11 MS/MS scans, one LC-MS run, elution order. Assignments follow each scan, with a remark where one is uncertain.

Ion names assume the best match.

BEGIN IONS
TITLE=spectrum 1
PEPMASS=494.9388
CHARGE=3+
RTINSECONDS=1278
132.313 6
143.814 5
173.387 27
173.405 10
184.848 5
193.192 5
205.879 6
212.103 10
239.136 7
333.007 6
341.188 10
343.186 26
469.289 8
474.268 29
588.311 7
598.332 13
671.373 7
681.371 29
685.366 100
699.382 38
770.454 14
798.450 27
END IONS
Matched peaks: 474.268 y(4), 588.311 y(5) +N, 685.366 y(6) +P, 343.186 y(6)++, 469.289 b(5), 598.332 b(6) +Q(deam), 699.382 b(7) +T, 798.450 b(8) +V, 681.371 b(7)-H2O, 341.188 b(7)-H2O++, 770.454 a(8), 212.103 internal PN
Sequence: RAVAAQ(deam)TVPNPTTR
Match probability: 0.90
Modified residues: deamidation on Q6
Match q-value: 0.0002
Source protein: alpha-amylase (FEAC_27480, A0A0D8FQG2)
Precursor neutral mass: 1481.795 Da

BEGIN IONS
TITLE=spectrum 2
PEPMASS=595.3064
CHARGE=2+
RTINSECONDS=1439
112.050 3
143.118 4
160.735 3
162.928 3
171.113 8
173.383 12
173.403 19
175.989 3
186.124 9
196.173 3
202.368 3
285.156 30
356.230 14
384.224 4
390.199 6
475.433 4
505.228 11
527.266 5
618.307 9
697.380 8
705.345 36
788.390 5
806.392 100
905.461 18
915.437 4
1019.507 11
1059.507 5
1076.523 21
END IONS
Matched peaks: 390.199 y(3) +QDK, 505.228 y(4) +D, 618.307 y(5) +L, 705.345 y(6) +S, 806.392 y(7) +T, 905.461 y(8) +V, 1019.507 y(9) +N, 1076.523 y(10) +G, 171.113 b(2) +LG, 285.156 b(3) +N, 384.224 b(4) +V, 788.390 y(7)-H2O, 1059.507 y(10)-NH3, 143.118 a(2), 356.230 a(4)
Sequence: LGNVTSLDQDK
Match probability: 0.99
Modified residues: none
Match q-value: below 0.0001
Source protein: NAD-specific glutamate dehydrogenase (gdhB, A0A0D8FYP6)
Precursor neutral mass: 1188.598 Da

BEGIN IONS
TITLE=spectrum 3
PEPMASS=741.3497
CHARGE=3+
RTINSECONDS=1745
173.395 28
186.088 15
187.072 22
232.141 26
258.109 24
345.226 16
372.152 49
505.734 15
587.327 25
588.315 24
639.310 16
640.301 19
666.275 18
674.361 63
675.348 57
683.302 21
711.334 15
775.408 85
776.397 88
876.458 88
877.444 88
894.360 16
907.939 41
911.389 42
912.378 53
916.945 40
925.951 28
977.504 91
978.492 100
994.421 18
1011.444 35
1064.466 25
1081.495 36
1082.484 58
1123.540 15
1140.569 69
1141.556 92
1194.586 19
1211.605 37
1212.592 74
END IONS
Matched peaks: 232.141 y(2) +GR, 345.226 y(3) +L, 587.327 y(5) +NQ, 674.361 y(6) +S, 775.408 y(7) +T, 876.458 y(8) +T, 977.504 y(9) +T, 1140.569 y(10) +Y, 1211.605 y(11) +A, 925.951 y(17)++, 187.072 b(2) +AD, 258.109 b(3) +A, 372.152 b(4) +N, 683.302 b(7) +PDV, 912.378 b(9) +N(deam)N, 1011.444 b(10) +V, 1082.484 b(11) +A, 1123.540 y(10)-NH3, 1194.586 y(11)-NH3, 916.945 y(17)-H2O++, 666.275 b(7)-NH3, 894.360 b(9)-H2O, 994.421 b(10)-NH3, 1064.466 b(11)-H2O, 186.088 internal AN
Sequence: ADANPDVN(deam)NVAYTTTSNQLGR
Match probability: 0.45
Lower-ranked matches: ADANPDVNN(deam)VAYTTTSNQLGR (0.30); ADANPDVNNVAYTTTSNQ(deam)LGR (0.05); other (0.20)
The site of the modification is ambiguous.
Precursor neutral mass: 2221.027 Da

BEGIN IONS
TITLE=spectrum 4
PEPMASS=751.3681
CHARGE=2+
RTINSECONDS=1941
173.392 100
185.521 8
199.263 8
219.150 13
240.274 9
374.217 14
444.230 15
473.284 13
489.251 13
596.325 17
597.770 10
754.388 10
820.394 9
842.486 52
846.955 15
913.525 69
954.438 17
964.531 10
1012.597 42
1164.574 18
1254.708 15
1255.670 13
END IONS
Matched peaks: 596.325 b(6), 954.438 b(9) +NED, 1164.574 b(11) +PI
Sequence: LDRGPGNEDPITFA
Match probability: 0.60
Lower-ranked matches: other (0.40)
Precursor neutral mass: 1500.722 Da

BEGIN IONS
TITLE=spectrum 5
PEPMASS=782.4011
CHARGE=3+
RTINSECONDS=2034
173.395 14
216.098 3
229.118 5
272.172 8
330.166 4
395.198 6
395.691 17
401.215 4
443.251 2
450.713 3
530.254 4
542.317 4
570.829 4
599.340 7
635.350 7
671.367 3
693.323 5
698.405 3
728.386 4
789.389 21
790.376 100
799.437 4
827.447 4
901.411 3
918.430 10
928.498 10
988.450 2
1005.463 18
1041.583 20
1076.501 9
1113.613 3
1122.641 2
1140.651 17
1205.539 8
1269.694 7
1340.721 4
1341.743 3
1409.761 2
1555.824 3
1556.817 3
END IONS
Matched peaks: 272.172 y(2) +PR, 401.215 y(3) +Q(deam), 530.254 y(4) +E, 693.323 y(5) +Y, 790.376 y(6) +P, 395.691 y(6)++, 918.430 y(7) +Q, 1005.463 y(8) +S, 1076.501 y(9) +A, 1205.539 y(10) +E, 229.118 b(2) +LD, 330.166 b(3) +T, 443.251 b(4) +I, 542.317 b(5) +V, 928.498 b(8) +KEE, 1041.583 b(9) +L, 1140.651 b(10) +V, 570.829 b(10)++, 1269.694 b(11) +E, 635.350 b(11)++, 1340.721 b(12) +A, 1555.824 b(14) +SQ, 901.411 y(7)-NH3, 450.713 y(7)-H2O++, 1122.641 b(10)-H2O, 1409.761 b(13)-H2O, 216.098 internal SQ, 1556.817 b(14) 13C
Sequence: LDTIVKEELVEASQPYEQ(deam)PR
Match probability: 0.99
Modified residues: deamidation on Q18
Source protein: DNA topoisomerase (ATP-hydrolyzing) (gyrA, A0A0D8FTI6)
Precursor neutral mass: 2344.181 Da

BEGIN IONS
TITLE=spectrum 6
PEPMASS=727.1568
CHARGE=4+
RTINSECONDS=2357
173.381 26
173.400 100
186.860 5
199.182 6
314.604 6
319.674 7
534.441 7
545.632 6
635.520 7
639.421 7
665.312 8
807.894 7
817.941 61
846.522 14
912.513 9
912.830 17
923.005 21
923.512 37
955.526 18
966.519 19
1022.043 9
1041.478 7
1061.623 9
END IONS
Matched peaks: 955.526 y(8), 817.941 y(14)++, 545.632 y(14)+++, 923.005 y(16)++ +PL, 966.519 y(17)++ +S, 912.513 y(24)+++, 846.522 b(8), 1061.623 b(10) +QS, 1022.043 y(18)-NH3++, 923.512 y(16)++ 13C
Sequence: AVLIHQALQSPLPQFGHLPVLVNEQ(deam)R
Match probability: 0.30
Lower-ranked matches: AVLIHQALQSPLPQFGHLPVLVN(deam)EQR (0.25); other (0.45)
The site of the modification is ambiguous.
Precursor neutral mass: 2904.598 Da

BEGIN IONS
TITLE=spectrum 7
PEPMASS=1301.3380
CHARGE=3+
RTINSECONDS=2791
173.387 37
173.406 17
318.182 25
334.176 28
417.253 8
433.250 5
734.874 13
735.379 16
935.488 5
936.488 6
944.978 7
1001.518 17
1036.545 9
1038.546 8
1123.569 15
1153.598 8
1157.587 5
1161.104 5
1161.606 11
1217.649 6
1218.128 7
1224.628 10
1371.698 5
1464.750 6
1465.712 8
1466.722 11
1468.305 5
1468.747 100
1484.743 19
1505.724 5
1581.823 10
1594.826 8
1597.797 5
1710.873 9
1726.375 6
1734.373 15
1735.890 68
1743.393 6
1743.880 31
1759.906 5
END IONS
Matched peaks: 935.488 y(8), 1036.545 y(9) +T, 1123.569 y(10) +S, 1224.628 y(11) +T, 1371.698 y(12) +F, 1468.747 y(13) +P, 734.874 y(13)++, 1581.823 y(14) +L, 1710.873 y(15) +E, 1743.393 y(32)++, 318.182 b(3) +AVF, 417.253 b(4) +V, 1161.104 b(22)++, 1217.649 b(23)++ +L, 1734.373 y(32)-H2O++, 1038.546 b(20)-NH3++, 735.379 y(13)++ 13C, 936.488 y(8) 13C, 1161.606 b(22)++ 13C
Sequence: AVFVPNASYSGP(ox)VKPSLSQFVELPFTSTSAEFNVLR
Match probability: 0.10
Lower-ranked matches: AVFVPNASYSGPVKP(ox)SLSQFVELPFTSTSAEFNVLR (0.10); AVFVP(ox)NASYSGPVKPSLSQFVELPFTSTSAEFNVLR (0.10); other (0.70)
The site of the modification is ambiguous.
Precursor neutral mass: 3900.992 Da

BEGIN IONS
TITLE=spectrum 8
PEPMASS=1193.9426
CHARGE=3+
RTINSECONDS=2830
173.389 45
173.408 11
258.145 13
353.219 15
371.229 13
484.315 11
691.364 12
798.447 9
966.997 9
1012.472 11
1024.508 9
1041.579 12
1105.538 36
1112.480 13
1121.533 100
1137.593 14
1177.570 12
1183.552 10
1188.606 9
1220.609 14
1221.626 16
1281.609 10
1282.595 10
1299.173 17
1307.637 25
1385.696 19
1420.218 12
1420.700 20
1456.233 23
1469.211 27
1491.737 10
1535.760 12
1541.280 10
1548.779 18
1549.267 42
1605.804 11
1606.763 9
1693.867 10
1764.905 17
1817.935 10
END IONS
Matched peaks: 691.364 y(7), 1121.533 y(10) +PM(ox)W, 1220.609 y(11) +V, 1307.637 y(12) +S, 1420.218 y(28)++, 1548.779 y(31)++ +N(deam)AA, 258.145 b(3) +AVS, 371.229 b(4) +L, 484.315 b(5) +L, 1693.867 b(18), 1764.905 b(19) +A, 966.997 b(21)++ +PA, 353.219 b(4)-H2O, 1024.508 b(12)-NH3, 1137.593 b(13)-NH3
Sequence: AVSLLN(deam)AAAGN(deam)GIAHTMVAPALNLSVPM(ox)WGLSGTEK
Match probability: 0.65
Lower-ranked matches: AVSLLNAAAGN(deam)GIAHTMVAPALN(deam)LSVPM(ox)WGLSGTEK (0.20); other (0.15)
The site of the modification is ambiguous.
Source protein: Uncharacterized protein (FEAC_24950, A0A0D8FU75)
Precursor neutral mass: 3578.806 Da

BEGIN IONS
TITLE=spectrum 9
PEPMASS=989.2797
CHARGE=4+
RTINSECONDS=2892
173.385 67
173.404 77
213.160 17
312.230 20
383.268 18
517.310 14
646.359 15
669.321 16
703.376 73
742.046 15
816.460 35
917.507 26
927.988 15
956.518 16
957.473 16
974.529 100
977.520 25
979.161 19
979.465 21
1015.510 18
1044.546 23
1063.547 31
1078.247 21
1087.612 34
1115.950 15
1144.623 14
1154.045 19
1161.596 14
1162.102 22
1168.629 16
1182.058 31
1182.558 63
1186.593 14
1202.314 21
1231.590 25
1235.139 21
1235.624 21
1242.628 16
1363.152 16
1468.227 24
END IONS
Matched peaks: 517.310 y(4), 646.359 y(5) +E, 703.376 y(6) +G, 816.460 y(7) +I, 917.507 y(8) +T, 974.529 y(9) +G, 1087.612 y(10) +L, 213.160 b(2) +LV, 312.230 b(3) +V, 383.268 b(4) +A, 927.988 b(18)++, 977.520 b(19)++ +V, 1063.547 b(21)++ +GD, 1161.596 b(23)++ +PV, 1235.139 b(24)++ +F, 956.518 y(9)-H2O, 1162.102 b(23)++ 13C
Sequence: LVVAPSSGVFRPEAANC(cam)VVGDPVFVGQLLGTIGETQIR with an M+1 precursor
Match probability: 0.90
Modified residues: carbamidomethylation on C17
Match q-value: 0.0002
Source protein: [acyl-carrier-protein] S-malonyltransferase (baeC, A0A0D8FSJ5)
Precursor neutral mass: 3953.090 Da (M+1 peak)

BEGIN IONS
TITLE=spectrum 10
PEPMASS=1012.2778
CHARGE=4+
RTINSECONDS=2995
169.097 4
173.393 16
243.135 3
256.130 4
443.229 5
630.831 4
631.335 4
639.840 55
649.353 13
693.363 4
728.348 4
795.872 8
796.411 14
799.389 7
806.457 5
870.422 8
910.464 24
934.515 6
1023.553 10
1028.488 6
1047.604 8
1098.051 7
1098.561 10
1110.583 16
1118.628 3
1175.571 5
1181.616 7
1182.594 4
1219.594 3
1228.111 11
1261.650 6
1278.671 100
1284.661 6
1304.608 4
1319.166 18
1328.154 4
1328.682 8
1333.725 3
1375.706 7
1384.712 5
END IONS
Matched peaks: 649.353 y(7), 796.411 y(8) +F, 910.464 y(9) +N, 1023.553 y(10) +I, 1110.583 y(11) +S, 1181.616 y(12) +A, 1278.671 y(13) +P, 639.840 y(13)++, 243.135 b(2) +LE, 728.348 b(7), 799.389 b(8) +A, 870.422 b(9) +A, 1028.488 b(11) +SA, 1175.571 b(12) +F, 1304.608 b(13) +E, 1098.051 b(21)++, 1228.111 b(23)++ +PY, 1284.661 b(24)++ +I, 1328.154 b(25)++ +S, 1384.712 b(26)++ +L, 631.335 y(7)-H2O, 1261.650 y(13)-NH3, 630.831 y(13)-H2O++, 1219.594 b(23)-NH3++, 1319.166 b(25)-H2O++, 1375.706 b(26)-H2O++, 169.097 internal PA, 256.130 internal PAS, 1098.561 b(21)++ 13C
Sequence: LEAGQ(deam)LDAASAFESQAIQLHLPYISLPASINFGSSSLAK
Match probability: 0.85
Lower-ranked matches: other (0.15)
Modified residues: deamidation on Q5
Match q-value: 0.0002
Source protein: Molybdate ABC transporter periplasmic substrate-binding protein (FEAC_29540, A0A0D8FQA8)
Precursor neutral mass: 4045.082 Da

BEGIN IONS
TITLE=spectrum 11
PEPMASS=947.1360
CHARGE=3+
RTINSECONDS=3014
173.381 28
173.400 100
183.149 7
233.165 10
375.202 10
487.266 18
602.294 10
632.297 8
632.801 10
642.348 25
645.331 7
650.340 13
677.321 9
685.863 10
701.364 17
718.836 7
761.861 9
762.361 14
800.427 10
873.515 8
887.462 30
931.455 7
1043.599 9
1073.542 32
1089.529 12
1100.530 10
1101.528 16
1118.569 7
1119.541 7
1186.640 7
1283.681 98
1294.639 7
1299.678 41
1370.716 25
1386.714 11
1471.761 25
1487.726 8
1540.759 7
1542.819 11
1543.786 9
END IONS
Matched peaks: no ion series assigned
Sequence: not identified
Precursor neutral mass: 2838.386 Da

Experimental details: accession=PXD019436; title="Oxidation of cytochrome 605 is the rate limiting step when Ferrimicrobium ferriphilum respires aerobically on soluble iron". The specimen is from Ferrimicrobium acidiphilum DSM 19497. Sample conditions: run type: fraction series; strain: DSM 19497; material: cells; fraction: basic reverse phase fraction 05. Cleaved with trypsin. Fragmentation was carried out by HCD, with Orbitrap Fusion as the instrument.